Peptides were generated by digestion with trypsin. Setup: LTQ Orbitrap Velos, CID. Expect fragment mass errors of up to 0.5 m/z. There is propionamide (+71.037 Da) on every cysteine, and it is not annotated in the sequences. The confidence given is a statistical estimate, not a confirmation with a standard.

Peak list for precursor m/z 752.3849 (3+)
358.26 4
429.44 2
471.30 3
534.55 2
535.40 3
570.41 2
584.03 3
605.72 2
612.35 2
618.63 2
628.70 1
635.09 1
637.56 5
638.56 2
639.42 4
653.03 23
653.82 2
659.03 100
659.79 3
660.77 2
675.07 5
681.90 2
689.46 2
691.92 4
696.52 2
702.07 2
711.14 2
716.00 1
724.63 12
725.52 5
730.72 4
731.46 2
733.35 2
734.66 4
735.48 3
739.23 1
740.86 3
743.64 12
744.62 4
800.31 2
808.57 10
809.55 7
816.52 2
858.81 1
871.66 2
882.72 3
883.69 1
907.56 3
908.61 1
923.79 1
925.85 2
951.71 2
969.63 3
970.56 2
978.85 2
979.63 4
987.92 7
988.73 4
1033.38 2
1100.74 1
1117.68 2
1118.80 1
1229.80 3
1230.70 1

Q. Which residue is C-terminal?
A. Residue: lysine (K).

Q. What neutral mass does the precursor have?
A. 2254.133 Da; that is (m/z − 1.00728) times 3.

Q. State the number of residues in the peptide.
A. It has 20 residues.

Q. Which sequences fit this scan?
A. [Gln->pyro-Glu]-QAVPLM[Oxidation]ITERPLVGTDMEQK
P(correct): 99%

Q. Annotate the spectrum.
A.
- y4+, 535.40
- y7+, 808.57
- y8+, 907.56
- y11++, 637.56
- y15++, 882.72
- y17++, 987.92
- y17+++, 659.03
- b6+, 639.42
- b12++, 675.07
- b13++, 724.63
- y13-H2O++, 743.64
- y17-H2O+++, 653.03
- y8+ iso1, 908.61

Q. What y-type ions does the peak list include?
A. y4, y7, y8, y11, y15 and y17.